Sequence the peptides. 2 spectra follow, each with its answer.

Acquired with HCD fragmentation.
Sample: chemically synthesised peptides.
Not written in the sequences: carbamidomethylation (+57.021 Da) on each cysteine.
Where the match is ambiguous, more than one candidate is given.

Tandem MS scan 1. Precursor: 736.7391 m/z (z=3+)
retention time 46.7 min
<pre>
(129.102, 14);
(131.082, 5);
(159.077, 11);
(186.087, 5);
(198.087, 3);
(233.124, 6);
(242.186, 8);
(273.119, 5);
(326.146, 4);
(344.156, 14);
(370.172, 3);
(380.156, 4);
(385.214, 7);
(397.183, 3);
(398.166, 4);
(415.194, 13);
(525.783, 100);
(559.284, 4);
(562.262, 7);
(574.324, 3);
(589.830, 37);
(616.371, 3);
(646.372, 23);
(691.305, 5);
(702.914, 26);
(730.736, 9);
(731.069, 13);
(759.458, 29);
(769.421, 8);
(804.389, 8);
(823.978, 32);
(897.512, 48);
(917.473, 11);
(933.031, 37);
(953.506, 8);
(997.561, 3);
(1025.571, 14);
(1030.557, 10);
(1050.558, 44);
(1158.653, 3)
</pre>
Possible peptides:
1) ASGQAFELILKPPSPISEAPR - 0.99
Intensity explained: 94%; Stretches of unproven order: A1-S2, G3-Q4, P13-S14, P15-I16, S17-R21
Annotation: y10^2 = 525.783, y16^2 = 897.512, y10 = 1050.558, y11^2 = 589.830, y17^2 = 933.031, y15^2 = 823.978, y14^2 = 759.458, y13^2 = 702.914, y12^2 = 646.372, b4 = 344.156, y19^2 = 1025.571, p-NH3^3 = 731.069, b5 = 415.194, b9 = 917.473, b2 = 159.077, b10 = 1030.557, p-H2O^3 = 730.736, y7 = 769.421, b8 = 804.389, y9 = 953.506, int. LK = 242.186, y7^2 = 385.214, b6 = 562.262, b7 = 691.305, a2 = 131.082, int. GQ = 186.087, int. SGQ = 273.119, y5 = 559.284, b5-NH3 = 398.166, b4-H2O = 326.146, b11 = 1158.653, b5-H2O = 397.183, b3-H2O = 198.087

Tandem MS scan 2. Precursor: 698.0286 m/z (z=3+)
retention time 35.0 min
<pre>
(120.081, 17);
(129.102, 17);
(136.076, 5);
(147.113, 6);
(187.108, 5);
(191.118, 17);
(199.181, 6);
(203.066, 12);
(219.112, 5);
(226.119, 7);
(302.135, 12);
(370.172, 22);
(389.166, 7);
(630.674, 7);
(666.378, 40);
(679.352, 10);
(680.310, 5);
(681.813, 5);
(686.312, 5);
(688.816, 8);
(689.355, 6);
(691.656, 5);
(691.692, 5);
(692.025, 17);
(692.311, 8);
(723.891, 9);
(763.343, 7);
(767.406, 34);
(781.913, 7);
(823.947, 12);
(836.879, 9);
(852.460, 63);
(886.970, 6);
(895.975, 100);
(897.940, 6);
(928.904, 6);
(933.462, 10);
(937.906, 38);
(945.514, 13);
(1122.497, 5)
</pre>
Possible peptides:
1) SDVSGLSDPYVKVNLYHAK - 0.90
Intensity explained: 62%; Stretches of unproven order: S1-D2, P9-A18
Annotation: y16^2 = 895.975, y15^2 = 852.460, y11^2 = 666.378, y13^2 = 767.406, p-H2O^3 = 692.025, y1-H2O = 129.102, y17^2 = 945.514, y14^2 = 823.947, b2 = 203.066, b3 = 302.135, y12^2 = 723.891, y17^3 = 630.674, b4 = 389.166, y16-H2O^2 = 886.970, y1 = 147.113, imm. Y = 136.076, int. VS = 187.108